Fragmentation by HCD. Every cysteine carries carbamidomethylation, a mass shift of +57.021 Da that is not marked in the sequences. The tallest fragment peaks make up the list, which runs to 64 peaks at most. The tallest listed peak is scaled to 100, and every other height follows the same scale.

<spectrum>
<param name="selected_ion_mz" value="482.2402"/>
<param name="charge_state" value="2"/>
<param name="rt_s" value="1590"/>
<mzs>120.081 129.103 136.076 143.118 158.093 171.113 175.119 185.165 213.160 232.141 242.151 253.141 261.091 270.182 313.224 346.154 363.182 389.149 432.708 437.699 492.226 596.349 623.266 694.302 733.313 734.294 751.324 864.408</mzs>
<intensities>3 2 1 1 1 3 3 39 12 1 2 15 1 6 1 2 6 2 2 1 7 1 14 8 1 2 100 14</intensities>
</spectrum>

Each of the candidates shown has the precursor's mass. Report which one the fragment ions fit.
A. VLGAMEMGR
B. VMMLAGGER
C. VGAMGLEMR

The answer is A. Tally of matched b and y ions: 11 for A, 3 for B and 3 for C.

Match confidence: confident
Assignments: 751.32 [y7+], 185.17 [a2+], 623.27 [y5+], 864.41 [y8+], 213.16 [b2+], 694.30 [y6+], 492.23 [y4+], 363.18 [y3+], 270.18 [b3+], 175.12 [y1+], 171.11 [internal LG], 242.15 [internal LGA], 734.29 [y7-NH3+], 346.15 [y3-NH3+], 432.71 [y8++], 389.15 [internal GAME], 232.14 [y2+], 261.09 [internal ME], 158.09 [y1-NH3+], 143.12 [internal LG-CO], 733.31 [y7-H2O+]